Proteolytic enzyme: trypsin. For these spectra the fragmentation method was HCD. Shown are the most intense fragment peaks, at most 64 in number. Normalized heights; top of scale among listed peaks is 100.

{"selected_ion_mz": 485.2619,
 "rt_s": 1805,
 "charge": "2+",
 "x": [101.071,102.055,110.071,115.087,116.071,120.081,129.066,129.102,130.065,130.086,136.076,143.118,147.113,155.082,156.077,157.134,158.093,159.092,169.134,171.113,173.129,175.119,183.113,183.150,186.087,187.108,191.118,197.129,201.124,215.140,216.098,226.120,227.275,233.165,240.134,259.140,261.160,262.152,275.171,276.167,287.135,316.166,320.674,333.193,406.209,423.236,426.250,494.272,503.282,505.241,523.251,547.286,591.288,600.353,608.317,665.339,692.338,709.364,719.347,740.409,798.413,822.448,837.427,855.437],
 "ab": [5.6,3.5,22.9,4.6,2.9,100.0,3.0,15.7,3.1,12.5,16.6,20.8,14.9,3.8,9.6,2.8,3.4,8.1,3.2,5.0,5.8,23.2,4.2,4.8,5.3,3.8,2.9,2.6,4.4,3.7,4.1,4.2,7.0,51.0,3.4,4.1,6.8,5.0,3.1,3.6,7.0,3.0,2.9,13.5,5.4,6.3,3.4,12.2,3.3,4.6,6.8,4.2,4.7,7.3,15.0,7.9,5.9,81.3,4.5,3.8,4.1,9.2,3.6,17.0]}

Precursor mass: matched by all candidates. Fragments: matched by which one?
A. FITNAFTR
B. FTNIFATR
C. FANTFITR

Result: A, FITNAFTR.

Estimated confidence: confident, 99%
Peaks accounted for: 120.081 imm. F | 158.093 y1-NH3 | 175.119 y1 | 186.087 NA internal | 197.129 IT-H2O internal | 215.140 IT internal | 216.098 TN internal | 233.165 a2 | 259.140 y2-NH3 | 261.160 b2 | 276.167 y2 | 287.135 TNA internal | 406.209 y3-NH3 | 423.236 y3 | 494.272 y4 | 547.286 b5 | 591.288 y5-NH3 | 608.317 y5 | 692.338 y6-NH3 | 709.364 y6 | 822.448 y7